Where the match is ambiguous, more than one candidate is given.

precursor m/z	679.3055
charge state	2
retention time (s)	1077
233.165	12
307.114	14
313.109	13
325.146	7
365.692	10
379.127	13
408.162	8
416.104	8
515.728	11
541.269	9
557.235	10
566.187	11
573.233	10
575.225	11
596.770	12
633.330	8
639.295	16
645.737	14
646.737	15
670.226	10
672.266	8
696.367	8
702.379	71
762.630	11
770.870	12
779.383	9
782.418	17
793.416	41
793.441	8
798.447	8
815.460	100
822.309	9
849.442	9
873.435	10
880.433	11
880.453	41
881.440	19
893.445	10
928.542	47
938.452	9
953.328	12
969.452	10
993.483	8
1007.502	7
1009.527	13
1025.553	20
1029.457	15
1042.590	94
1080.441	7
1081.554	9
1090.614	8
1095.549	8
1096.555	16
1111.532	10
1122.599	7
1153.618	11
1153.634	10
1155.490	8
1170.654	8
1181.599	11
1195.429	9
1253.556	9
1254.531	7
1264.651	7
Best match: DM[Oxidation]SQSPTSSFVR, good
Mods: oxidation on M2
Molecular formula: C55H88N16O22S
Monoisotopic mass: 1356.5980 Da
Matched intensity: 10%
Bond coverage: 4 of 11
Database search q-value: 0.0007
Observed mass: 1356.596 Da
Stretches of unproven order: D1-M2, S3-Q4, T7-R12
Marked peaks:
y6: 696.367
y7: 793.416
y8: 880.453
y10: 1095.549

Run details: organism=Mus musculus. The sample: material: spleen macrophages; health: beta-thalassemia; genotype: Hbbth3/+ (heterozygous beta1/beta2 globin deletion). enzyme=trypsin. Spectra were acquired on timsTOF Pro 2.